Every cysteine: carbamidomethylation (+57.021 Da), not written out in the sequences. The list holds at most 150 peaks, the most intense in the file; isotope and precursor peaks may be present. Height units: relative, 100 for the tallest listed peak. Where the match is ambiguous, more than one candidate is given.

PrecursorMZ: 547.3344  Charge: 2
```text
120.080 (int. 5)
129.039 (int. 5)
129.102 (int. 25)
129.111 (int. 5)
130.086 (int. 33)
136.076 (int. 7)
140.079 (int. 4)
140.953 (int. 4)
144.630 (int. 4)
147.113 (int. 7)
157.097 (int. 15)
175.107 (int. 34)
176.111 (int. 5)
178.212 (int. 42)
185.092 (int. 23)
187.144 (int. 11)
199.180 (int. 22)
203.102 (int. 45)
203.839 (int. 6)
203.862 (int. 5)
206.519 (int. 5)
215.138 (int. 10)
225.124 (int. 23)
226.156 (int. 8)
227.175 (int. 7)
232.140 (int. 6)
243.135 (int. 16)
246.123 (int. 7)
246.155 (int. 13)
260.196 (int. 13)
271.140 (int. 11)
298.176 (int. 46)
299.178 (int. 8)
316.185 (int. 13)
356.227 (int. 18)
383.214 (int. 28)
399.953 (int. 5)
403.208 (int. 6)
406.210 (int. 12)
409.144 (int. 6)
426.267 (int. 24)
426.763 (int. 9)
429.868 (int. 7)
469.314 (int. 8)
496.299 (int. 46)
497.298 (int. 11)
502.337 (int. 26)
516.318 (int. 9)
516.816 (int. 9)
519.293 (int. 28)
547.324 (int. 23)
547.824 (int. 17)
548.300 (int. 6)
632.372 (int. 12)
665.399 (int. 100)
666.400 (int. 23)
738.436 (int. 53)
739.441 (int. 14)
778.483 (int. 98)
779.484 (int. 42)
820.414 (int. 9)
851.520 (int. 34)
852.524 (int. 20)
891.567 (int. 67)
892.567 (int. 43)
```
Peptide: TTILYK[+114.0429]LK 98%
Calculated monoisotopic mass: 1092.6543 Da | Precursor error: -0.0 ppm | Explained intensity: 60% | Bond coverage: 6 of 7 | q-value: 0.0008 | Precursor neutral mass: 1092.654 Da | Order not fixed by the main ion series: none
Ion assignments: 665.399 is y4 | 778.483 is y5 | 891.567 is y6 | 298.176 is b3-H2O | 203.102 is b2 | 892.567 is y6 M+1 | 779.484 is y5 M+1 | 175.107 is a2 | 130.086 is y1-NH3 | 519.293 is internal LYK[+114.0429] | 502.337 is y3 | 129.102 is y1-H2O | 666.400 is y4 M+1 | 185.092 is b2-H2O | 199.180 is internal IL-CO | 356.227 is internal K[+114.0429]L | 260.196 is y2 | 316.185 is b3 | 406.210 is internal YK[+114.0429] | 632.372 is internal ILYK[+114.0429] | 187.144 is internal TI-CO | 215.138 is internal TI | 299.178 is b3-H2O M+1 | 136.076 is immonium Y | 227.175 is internal IL | 147.113 is y1 | 176.111 is a2 M+1

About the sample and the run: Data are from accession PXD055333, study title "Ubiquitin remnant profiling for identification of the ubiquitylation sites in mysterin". Source organism: Homo sapiens. Sample conditions: strain: HEK293T; material: cells; genotype: mysterin RING finger mutant (H4014N) overexpression; extract: K-ε-GG ubiquitin remnant peptide enrichment. enzyme=trypsin. Mass spectrometer Orbitrap Fusion Lumos, fragmentation HCD.